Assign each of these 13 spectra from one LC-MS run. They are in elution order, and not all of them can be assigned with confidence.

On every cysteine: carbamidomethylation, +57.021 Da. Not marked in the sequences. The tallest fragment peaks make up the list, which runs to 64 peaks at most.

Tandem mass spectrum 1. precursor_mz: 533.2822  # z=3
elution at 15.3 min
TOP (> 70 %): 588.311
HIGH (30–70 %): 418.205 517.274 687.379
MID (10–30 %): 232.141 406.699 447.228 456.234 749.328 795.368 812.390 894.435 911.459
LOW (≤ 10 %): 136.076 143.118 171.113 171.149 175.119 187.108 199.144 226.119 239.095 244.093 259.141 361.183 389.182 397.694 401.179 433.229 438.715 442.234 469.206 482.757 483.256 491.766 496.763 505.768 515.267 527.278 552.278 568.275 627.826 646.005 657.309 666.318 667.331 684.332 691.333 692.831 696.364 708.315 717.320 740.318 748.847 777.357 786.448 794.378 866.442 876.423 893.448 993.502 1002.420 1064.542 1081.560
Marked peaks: 175.12 = y1, 232.14 = y2, 361.18 = y3, 418.21 = y4, 517.27 = y5, 259.14 = y5++, 588.31 = y6, 687.38 = y7, 786.45 = y8, 515.27 = y11++, 627.83 = y13++, 812.39 = b8, 406.70 = b8++, 911.46 = b9, 456.23 = b9++, 505.77 = b10++, 1081.56 = b11, 401.18 = y4-NH3, 552.28 = b5-NH3, 666.32 = b7-NH3, 794.38 = b8-H2O, 795.37 = b8-NH3, 397.69 = b8-H2O++, 893.45 = b9-H2O, 894.44 = b9-NH3, 447.23 = b9-H2O++, 993.50 = b10-NH3, 496.76 = b10-H2O++, 1064.54 = b11-NH3, 527.28 = parent-H2O+++, 143.12 = internal-VA-CO, 171.11 = internal-VA, 171.15 = internal-VV-CO, 199.14 = internal-VV, 226.12 = internal-PQ, 244.09 = internal-GGE, 469.21 = internal-PQGGE, 568.28 = internal-PQGGEV
Putative IDs: {"QSKPQGGEVVAVGEGR": "confident, 99%"}
Explained intensity: 83%
From protein: 20 kDa chaperonin, chloroplastic (CPN20, O65282)
Precursor neutral mass: 1596.825 Da

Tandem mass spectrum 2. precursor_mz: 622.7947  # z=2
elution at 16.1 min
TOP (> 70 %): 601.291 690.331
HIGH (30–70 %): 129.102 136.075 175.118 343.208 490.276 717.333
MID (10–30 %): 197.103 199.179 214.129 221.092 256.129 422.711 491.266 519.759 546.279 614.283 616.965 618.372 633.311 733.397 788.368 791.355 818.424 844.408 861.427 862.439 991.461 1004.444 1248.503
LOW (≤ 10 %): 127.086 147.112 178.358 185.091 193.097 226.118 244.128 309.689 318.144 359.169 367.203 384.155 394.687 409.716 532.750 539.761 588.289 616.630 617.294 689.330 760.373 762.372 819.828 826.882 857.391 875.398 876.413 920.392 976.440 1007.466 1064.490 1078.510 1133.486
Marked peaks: 175.12 = y1, 546.28 = y4, 633.31 = y5, 690.33 = y6, 861.43 = y7, 221.09 = b2, 384.16 = b3, 844.41 = y7-NH3, 422.71 = y7-NH3++, 1007.47 = y8-NH3, 1064.49 = y9-NH3, 532.75 = y9-NH3++, 193.10 = a2, 614.28 = parent-NH3++, 136.08 = imm(Y)
Putative IDs: {"YGYK[Carbamyl]GSSFHR": "tentative, 55%", "[Carbamyl]-YGYKGSSFHR": "doubtful, 30%"}
These differ only in where the modification sits.
Precursor neutral mass: 1243.575 Da

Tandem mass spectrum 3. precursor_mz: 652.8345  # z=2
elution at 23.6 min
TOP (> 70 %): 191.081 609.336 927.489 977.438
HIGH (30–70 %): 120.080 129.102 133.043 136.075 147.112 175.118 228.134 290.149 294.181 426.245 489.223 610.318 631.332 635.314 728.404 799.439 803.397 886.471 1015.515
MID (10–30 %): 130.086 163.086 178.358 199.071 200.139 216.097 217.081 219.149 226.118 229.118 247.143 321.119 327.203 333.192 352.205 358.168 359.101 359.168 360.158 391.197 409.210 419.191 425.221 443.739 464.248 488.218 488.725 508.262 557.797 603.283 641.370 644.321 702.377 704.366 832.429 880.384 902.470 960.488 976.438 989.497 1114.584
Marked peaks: 175.12 = y1, 426.25 = y4, 641.37 = y6, 728.40 = y7, 799.44 = y8, 886.47 = y9, 443.74 = y9++, 1015.52 = y10, 508.26 = y10++, 1114.58 = y11, 557.80 = y11++, 191.08 = b1, 290.15 = b2, 419.19 = b3, 163.09 = a1, 391.20 = a3, 644.32 = parent-NH3++, 120.08 = imm(F)
Putative IDs: {"[Carbamyl]-FVESASSKPGPR": "fairly confident, 90%"}
Explained intensity: 32%
From protein: Signal recognition particle subunit SRP54, chloroplastic (FFC, P37107)
Precursor neutral mass: 1303.654 Da

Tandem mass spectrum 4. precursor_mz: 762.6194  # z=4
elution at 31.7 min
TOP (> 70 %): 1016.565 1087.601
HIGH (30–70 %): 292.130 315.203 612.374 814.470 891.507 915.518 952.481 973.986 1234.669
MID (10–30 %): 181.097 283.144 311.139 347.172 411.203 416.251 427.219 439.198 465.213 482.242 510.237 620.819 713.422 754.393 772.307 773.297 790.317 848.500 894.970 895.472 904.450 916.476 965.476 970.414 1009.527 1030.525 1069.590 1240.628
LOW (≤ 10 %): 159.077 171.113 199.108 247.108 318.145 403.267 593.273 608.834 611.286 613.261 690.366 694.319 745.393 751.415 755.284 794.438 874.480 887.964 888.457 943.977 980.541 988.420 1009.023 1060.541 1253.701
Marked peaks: 403.27 = y4, 891.51 = y8, 1253.70 = y11, 751.42 = y13++, 887.96 = y16++, 916.48 = y17++, 973.99 = y18++, 1030.53 = y19++, 159.08 = b2, 790.32 = b8, 988.42 = b10, 315.20 = y3-NH3, 874.48 = y8-NH3, 965.48 = y18-NH3++, 613.26 = b7-NH3, 772.31 = b8-H2O, 773.30 = b8-NH3, 970.41 = b10-H2O, 292.13 = internal-YAG, 427.22 = internal-PTID
Putative IDs: {"GTGTANQCPTIDGGSETFSFKPGK[Carbamyl]YAGKK": "doubtful, 30%"}
Precursor neutral mass: 3046.448 Da

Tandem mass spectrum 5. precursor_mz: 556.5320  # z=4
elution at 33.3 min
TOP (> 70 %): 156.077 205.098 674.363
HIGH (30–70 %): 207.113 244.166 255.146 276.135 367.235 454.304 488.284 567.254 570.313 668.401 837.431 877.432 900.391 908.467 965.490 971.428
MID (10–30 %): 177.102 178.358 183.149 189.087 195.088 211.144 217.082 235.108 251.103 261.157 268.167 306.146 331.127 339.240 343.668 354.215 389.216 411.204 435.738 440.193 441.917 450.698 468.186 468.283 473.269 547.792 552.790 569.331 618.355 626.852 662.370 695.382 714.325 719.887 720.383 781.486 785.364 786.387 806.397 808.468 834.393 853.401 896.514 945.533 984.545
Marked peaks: 156.08 = y1, 255.15 = y2, 354.22 = y3, 695.38 = y6, 808.47 = y7, 945.53 = y8, 473.27 = y8++, 570.31 = y10++, 626.85 = y11++, 662.37 = y12++, 441.92 = y12+++, 719.89 = y13++, 217.08 = b2, 331.13 = b3, 468.19 = b4, 567.25 = b5, 714.33 = b6, 785.36 = b7, 900.39 = b8, 450.70 = b8++, 971.43 = b9, 189.09 = a2, 440.19 = a4, 720.38 = y13++ iso1
Putative IDs: {"SENHVFADAIGHHIQNVVVH": "confident, 99%"}
Explained intensity: 35%
From protein: AT4G23670 protein (At4g23670, Q9SUR0)
Precursor neutral mass: 2222.099 Da

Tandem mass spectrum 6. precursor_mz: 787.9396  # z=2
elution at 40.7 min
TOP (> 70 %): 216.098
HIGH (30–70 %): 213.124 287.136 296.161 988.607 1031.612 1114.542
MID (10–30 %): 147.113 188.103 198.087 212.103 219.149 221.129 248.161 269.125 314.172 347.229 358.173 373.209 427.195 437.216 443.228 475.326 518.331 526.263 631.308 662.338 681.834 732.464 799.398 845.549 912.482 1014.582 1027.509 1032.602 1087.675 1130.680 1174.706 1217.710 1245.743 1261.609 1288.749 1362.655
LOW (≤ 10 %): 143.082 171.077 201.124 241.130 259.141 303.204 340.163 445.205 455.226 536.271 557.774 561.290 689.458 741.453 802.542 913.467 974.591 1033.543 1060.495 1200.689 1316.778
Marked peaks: 147.11 = y1, 248.16 = y2, 347.23 = y3, 518.33 = y4, 732.46 = y6, 845.55 = y7, 974.59 = y8, 1031.61 = y9, 1130.68 = y10, 1217.71 = y11, 1288.75 = y12, 216.10 = b2, 287.14 = b3, 358.17 = b4, 445.21 = b5, 1014.58 = y9-NH3, 1200.69 = y11-NH3, 198.09 = b2-H2O, 269.13 = b3-H2O, 340.16 = b4-H2O, 427.20 = b5-H2O, 526.26 = b6-H2O, 188.10 = a2, 259.14 = a3, 143.08 = internal-AA, 201.12 = internal-VT
Putative IDs: {"NTAASVGEITLK[Carbamyl]VTK": "fairly confident, 90%"}
Explained intensity: 45%
From protein: Oxygen-evolving enhancer protein 1-1, chloroplastic (PSBO1, P23321)
Precursor neutral mass: 1573.865 Da

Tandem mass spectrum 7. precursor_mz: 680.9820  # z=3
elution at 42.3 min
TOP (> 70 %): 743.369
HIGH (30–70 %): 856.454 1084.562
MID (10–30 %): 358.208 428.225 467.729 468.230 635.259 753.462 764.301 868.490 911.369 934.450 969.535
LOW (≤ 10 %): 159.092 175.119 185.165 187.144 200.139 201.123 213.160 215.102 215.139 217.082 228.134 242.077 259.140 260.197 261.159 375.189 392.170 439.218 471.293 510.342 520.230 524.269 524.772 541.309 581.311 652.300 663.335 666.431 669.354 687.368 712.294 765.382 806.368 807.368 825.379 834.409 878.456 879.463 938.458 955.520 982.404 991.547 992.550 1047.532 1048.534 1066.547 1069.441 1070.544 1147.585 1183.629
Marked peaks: 175.12 = y1, 392.17 = y3, 520.23 = y4, 635.26 = y5, 764.30 = y6, 911.37 = y7, 982.40 = y8, 1069.44 = y9, 259.14 = b2, 358.21 = b3, 471.29 = b4, 687.37 = b6, 825.38 = b15++, 669.35 = b6-H2O
Putative IDs: {"[Carbamyl]-SKVISELGDSAFEDQCGR": "tentative, 60%", "SK[Carbamyl]VISELGDSAFEDQCGR": "doubtful, 25%"}
These differ only in where the modification sits.
Precursor neutral mass: 2039.924 Da

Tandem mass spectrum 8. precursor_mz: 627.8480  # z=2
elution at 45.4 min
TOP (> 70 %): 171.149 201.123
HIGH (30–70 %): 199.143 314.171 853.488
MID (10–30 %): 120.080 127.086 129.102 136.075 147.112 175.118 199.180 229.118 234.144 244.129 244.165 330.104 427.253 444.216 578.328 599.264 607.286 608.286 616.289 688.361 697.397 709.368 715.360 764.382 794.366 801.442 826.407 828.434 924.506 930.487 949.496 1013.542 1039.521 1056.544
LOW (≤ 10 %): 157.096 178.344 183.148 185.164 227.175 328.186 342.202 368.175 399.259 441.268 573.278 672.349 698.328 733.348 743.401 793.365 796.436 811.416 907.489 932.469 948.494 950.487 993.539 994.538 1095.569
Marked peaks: 616.29 = y5, 715.36 = y6, 828.43 = y7, 1056.54 = y9, 199.14 = b2, 314.17 = b3, 427.25 = b4, 907.49 = b8, 994.54 = b9, 244.13 = y2-NH3, 599.26 = y5-NH3, 698.33 = y6-NH3, 811.42 = y7-NH3, 924.51 = y8-NH3, 1039.52 = y9-NH3, 171.15 = a2, 399.26 = a4, 328.19 = internal-VDL, 342.20 = internal-DLI, 368.18 = internal-VHM, 441.27 = internal-VDLI
Putative IDs: {"VVDLIVHMSK[Carbamyl]A": "fairly confident, 90%"}
Explained intensity: 37%
Precursor neutral mass: 1253.681 Da

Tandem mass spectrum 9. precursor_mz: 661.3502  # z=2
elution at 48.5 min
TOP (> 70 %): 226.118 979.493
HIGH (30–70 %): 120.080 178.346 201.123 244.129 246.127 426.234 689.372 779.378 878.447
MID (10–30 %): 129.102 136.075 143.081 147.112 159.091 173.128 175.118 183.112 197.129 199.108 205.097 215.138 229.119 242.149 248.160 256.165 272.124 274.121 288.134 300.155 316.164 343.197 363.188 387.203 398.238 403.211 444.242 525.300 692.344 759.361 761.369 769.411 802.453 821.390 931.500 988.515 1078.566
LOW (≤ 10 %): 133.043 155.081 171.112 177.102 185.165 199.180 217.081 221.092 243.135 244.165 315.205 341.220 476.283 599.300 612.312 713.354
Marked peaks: 147.11 = y1, 248.16 = y2, 363.19 = y3, 692.34 = y6, 779.38 = y7, 878.45 = y8, 979.49 = y9, 1078.57 = y10, 244.13 = b2, 343.20 = b3, 444.24 = b4, 129.10 = y1-H2O, 761.37 = y7-H2O, 226.12 = b2-H2O, 426.23 = b4-H2O, 525.30 = b5-H2O, 315.21 = a3, 173.13 = internal-VT-CO, 183.11 = internal-VT-H2O, 201.12 = internal-VT, 215.14 = internal-EI-CO, 217.08 = internal-SE, 229.12 = internal-ID, 243.14 = internal-EI
Putative IDs: {"[Carbamyl]-SLVTVSSEIDTK": "fairly confident, 85%"}
Explained intensity: 53%
Precursor neutral mass: 1320.686 Da

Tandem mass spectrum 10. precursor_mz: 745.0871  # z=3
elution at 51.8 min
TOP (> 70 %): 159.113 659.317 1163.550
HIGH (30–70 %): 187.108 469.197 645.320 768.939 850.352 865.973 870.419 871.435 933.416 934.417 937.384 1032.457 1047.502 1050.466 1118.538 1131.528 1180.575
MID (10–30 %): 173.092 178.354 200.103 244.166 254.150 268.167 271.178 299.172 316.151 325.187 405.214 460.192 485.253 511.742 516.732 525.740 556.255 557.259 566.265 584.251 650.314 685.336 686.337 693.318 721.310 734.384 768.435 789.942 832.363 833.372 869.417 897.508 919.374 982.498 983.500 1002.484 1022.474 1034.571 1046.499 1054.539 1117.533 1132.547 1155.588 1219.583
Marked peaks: 244.17 = y2, 897.51 = y9, 1034.57 = y10, 789.94 = y14++, 200.10 = b3, 299.17 = b4, 271.18 = a4
Putative IDs: {"AGAVVSGIPLYK[Carbamyl]HIANLAGNPK": "tentative, 40%"}
Precursor neutral mass: 2232.239 Da

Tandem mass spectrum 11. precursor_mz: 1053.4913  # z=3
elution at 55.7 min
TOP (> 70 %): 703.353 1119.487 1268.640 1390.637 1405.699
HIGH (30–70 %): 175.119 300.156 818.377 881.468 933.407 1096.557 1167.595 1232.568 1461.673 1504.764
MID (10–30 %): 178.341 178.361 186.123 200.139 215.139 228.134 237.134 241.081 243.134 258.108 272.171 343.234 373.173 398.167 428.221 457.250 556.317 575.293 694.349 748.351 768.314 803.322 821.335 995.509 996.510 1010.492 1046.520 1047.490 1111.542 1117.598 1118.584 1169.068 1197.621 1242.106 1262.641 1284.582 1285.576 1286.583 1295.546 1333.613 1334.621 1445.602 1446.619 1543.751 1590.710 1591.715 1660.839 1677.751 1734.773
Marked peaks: 175.12 = y1, 881.47 = y7, 995.51 = y8, 1096.56 = y9, 1167.60 = y10, 1268.64 = y11, 1405.70 = y12, 703.35 = y12++, 1504.76 = y13, 1242.11 = y22++, 821.34 = b7, 575.29 = y10-H2O++, 694.35 = y12-H2O++, 241.08 = b2-H2O, 803.32 = b7-H2O, 768.31 = b14-H2O++, 996.51 = y8 iso1
Putative IDs: {"EEDDGKFDETTTQGVVHTATNPFMLAFR picked at isotope +2": "leaning, 65%", "EEDDGKFDETTTQ[Deamidated]GVVHTATNPFMLAFR picked at isotope +1": "doubtful, 25%"}
The 1 Da shift has two readings: isotope or deamidation.
Precursor neutral mass: 3157.452 Da (M+2 peak)

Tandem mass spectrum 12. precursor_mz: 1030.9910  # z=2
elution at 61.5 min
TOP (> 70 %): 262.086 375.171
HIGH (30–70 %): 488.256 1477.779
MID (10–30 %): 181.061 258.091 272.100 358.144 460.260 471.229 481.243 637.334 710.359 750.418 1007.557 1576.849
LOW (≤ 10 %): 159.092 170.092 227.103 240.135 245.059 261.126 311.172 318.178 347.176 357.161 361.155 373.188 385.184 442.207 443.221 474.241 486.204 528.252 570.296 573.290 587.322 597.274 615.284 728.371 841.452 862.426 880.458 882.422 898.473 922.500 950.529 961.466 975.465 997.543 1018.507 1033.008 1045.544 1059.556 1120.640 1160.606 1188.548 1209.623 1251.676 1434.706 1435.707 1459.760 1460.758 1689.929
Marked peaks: 573.29 = y5, 272.10 = b2, 385.18 = b3, 442.21 = b4, 159.09 = imm(W)
Putative IDs: {"[Carbamyl]-NNLGWPYEPFQVPDDVK": "tentative, 40%"}
Precursor neutral mass: 2059.967 Da

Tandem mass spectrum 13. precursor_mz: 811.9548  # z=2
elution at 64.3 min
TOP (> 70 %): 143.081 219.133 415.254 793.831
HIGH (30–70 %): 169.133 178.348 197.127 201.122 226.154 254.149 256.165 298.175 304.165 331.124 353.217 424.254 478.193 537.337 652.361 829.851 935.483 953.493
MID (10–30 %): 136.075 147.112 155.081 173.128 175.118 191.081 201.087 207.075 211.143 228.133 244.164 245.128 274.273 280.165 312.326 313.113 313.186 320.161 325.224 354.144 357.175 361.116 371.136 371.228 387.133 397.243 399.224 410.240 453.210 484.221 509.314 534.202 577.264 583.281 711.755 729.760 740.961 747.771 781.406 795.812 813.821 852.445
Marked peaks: 219.13 = y2, 415.25 = y4, 143.08 = b1, 256.17 = b2, 353.22 = b3, 410.24 = b4, 201.12 = y2-H2O, 397.24 = y4-H2O, 325.22 = a3, 254.15 = internal-PGV, 280.17 = internal-TPV-H2O, 298.18 = internal-TPV, 399.22 = internal-VALD, 424.25 = internal-PGVVA, 537.34 = internal-PGVVAL
Putative IDs: {"[Carbamyl]-VLPGVVALDEATPVTV": "tentative, 40%"}
Precursor neutral mass: 1621.895 Da

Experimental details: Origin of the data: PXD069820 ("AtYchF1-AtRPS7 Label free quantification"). Organism(s): Arabidopsis thaliana. Sample details: material: whole seedlings; time: 11 days old. The digestion used trypsin. The peptide ions were fragmented by HCD; the mass spectrometer was Orbitrap Fusion Lumos.